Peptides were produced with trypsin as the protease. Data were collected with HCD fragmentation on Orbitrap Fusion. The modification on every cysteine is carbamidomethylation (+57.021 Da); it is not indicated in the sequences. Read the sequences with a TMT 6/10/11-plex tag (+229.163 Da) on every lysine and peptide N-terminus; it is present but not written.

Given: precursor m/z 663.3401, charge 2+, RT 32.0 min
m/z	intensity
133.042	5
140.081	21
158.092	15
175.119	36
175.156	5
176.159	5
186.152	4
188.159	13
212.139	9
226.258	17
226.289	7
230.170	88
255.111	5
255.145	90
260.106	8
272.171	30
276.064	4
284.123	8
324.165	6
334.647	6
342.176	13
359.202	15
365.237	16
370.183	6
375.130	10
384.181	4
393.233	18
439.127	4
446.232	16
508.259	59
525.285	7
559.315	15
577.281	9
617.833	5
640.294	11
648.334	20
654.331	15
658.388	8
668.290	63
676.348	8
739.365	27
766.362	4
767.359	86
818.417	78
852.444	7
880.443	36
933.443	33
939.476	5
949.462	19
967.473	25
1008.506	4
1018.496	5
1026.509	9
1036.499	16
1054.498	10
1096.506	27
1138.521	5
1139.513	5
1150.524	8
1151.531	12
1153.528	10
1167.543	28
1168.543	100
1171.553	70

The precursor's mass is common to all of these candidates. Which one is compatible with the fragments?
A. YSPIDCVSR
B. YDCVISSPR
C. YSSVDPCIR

B, that is, YDCVISSPR.

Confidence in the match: 99%
Matched peaks:
* 175.119 = y1+
* 272.171 = y2+
* 359.202 = y3+
* 446.232 = y4+
* 559.315 = y5+
* 658.388 = y6+
* 818.417 = y7+
* 933.443 = y8+
* 393.233 = b1+
* 508.259 = b2+
* 668.290 = b3+
* 767.359 = b4+
* 880.443 = b5+
* 967.473 = b6+
* 1054.498 = b7+
* 158.092 = y1-NH3+
* 255.145 = y2-NH3+
* 342.176 = y3-NH3+
* 949.462 = b6-H2O+
* 1036.499 = b7-H2O+
* 365.237 = a1+
* 640.294 = a3+
* 739.365 = a4+
* 852.444 = a5+
* 939.476 = a6+
* 1026.509 = a7+
* 654.331 = precursor-H2O++
* 260.106 = internal CV
* 276.064 = internal DC
* 375.130 = internal DCV
* 133.042 = immonium C(cam)
* 230.170 = whole tag